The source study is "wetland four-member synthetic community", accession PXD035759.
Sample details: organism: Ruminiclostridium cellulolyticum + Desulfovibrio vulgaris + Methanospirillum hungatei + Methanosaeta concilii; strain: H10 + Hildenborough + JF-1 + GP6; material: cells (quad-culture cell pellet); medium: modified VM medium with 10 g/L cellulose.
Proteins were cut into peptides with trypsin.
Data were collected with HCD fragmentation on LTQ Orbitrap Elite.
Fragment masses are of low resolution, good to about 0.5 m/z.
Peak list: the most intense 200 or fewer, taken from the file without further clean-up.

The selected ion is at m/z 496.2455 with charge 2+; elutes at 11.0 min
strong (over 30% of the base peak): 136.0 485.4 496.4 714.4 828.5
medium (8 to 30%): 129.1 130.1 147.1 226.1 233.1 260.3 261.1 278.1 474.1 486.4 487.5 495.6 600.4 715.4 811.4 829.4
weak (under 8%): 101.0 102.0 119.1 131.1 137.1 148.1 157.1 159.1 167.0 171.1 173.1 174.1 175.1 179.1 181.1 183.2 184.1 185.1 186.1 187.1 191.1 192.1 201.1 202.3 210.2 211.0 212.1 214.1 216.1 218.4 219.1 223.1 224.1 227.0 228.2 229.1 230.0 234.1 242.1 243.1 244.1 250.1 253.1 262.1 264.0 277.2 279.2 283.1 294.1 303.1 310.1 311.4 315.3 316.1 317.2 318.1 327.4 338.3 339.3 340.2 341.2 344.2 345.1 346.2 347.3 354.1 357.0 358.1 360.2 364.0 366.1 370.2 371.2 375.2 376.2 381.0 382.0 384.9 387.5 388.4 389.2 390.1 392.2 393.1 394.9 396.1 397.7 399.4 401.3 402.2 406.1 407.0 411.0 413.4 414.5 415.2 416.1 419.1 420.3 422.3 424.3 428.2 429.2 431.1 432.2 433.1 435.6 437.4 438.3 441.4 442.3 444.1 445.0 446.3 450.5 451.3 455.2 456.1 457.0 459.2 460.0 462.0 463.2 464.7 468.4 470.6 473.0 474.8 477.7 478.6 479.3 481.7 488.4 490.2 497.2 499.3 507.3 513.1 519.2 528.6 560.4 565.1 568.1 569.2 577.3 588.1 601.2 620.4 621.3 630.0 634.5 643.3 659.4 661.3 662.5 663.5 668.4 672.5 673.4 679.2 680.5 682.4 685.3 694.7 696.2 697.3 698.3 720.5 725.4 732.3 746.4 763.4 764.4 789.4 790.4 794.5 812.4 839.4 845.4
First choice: YNNDPQIK
Probability correct: 0.99
Bonds covered: 7 of 7 | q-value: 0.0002 | Protein's organism: Ruminiclostridium cellulolyticum
Fragment ions: 485.4 y4; 714.4 y6; 828.5 y7; 147.1 y1; 486.4 y4 M+1; 278.1 b2; 261.1 b2-17; 715.4 y6 M+1; 600.4 y5; 129.1 y1-18; 260.3 y2; 829.4 y7 M+1; 811.4 y7-17; 250.1 a2; 507.3 b4; 490.2 b4-17; 388.4 y3; 375.2 b3-17; 812.4 y7-17 M+1; 392.2 b3; 845.4 b7; 601.2 y5 M+1